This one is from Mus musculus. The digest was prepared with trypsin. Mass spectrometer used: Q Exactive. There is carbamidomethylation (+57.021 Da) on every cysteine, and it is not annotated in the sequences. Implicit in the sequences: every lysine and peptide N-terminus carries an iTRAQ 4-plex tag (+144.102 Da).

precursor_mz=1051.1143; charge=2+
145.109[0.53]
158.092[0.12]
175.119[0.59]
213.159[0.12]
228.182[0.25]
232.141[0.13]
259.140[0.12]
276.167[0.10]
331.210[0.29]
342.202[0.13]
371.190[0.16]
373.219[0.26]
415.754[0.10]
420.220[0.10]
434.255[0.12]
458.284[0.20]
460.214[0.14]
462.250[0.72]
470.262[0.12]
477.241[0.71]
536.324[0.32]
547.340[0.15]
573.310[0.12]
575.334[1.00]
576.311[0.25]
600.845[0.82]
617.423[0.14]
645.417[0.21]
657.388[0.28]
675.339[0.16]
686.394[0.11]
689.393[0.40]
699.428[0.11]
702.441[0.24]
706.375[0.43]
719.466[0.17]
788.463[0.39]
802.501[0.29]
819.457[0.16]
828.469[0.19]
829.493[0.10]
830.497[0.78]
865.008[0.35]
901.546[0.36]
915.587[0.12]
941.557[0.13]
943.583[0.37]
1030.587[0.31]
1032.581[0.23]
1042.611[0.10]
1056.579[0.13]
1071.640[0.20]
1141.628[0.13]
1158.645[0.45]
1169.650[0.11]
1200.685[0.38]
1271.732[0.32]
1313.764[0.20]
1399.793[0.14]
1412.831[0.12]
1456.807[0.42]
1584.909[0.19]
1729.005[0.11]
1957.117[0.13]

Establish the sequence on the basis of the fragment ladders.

Given a precursor m/z of 1051.1143 and a charge of 2+, the neutral mass equals 2100.214 Da.

The y series is read from the C-terminus and starts from water plus a proton (19.018):
y1 175.119: +156.101 = R
y2 276.167: +101.048 = T
y4 420.220: +144.053 = a gap consistent with G + S
y5 477.241: +57.021 = G
y6 576.311: +99.070 = V
y7 689.393: +113.082 = L/I
y8 788.463: +99.070 = V
y9 901.546: +113.083 = L/I
y10 1030.587: +129.041 = E
y11 1158.645: +128.058 = Q
y12 1271.732: +113.087 = L/I
y13 1399.793: +128.061 = Q
y14 1456.807: +57.014 = G
y15 1729.005: +272.198 = K(+144.10)
Final y -> MH+: 372.22 = a gap consistent with D + L/I, or E + V, after taking off the terminal +144.10

b-ion series, N-terminus onward, starting at 1.007 (a proton):
b2 373.219: +372.212 = a gap consistent with D + L/I, or E + V, or M + P, after taking off the terminal +144.10
b3 645.417: +272.198 = K(+144.10)
b4 702.441: +57.024 = G
b5 830.497: +128.056 = Q
b6 943.583: +113.086 = L/I
b7 1071.640: +128.057 = Q
b8 1200.685: +129.045 = E
b9 1313.764: +113.079 = L/I
b10 1412.831: +99.067 = V

Together the steps give [gap 372.212]KGQLQELVLVG[gap 144.053]TR, with each open stretch written as its mass. Leu and Ile weigh the same, so both are written L.

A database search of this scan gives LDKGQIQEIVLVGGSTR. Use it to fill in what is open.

372.212: [iTRAQ4plex]-LD, 372.213 by calculation
144.053: GS, 144.053 by calculation
The whole peptide comes to 2100.215 Da, against 2100.214 measured.

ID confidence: 0.99
Ions assigned: 145.109 cleaved tag, 158.092 y1-NH3, 175.119 y1, 213.159 int. IV, 259.140 y2-NH3, 276.167 y2, 342.202 int. EIV, 371.190 int. IQE, 373.219 b2, 420.220 y4, 458.284 int. KGQ, 460.214 y5-NH3, 470.262 int. QEIV, 477.241 y5, 573.310 int. DKGQ, 576.311 y6, 600.845 b8^2, 617.423 a3, 645.417 b3, 657.388 b9^2, 689.393 y7, 702.441 b4, 788.463 y8, 802.501 a5, 830.497 b5, 865.008 y15^2, 901.546 y9, 915.587 a6, 943.583 b6, 1030.587 y10, 1042.611 parent-NH3^2, 1071.640 b7, 1141.628 y11-NH3, 1158.645 y11, 1200.685 b8, 1271.732 y12, 1313.764 b9, 1399.793 y13, 1412.831 b10, 1456.807 y14, 1729.005 y15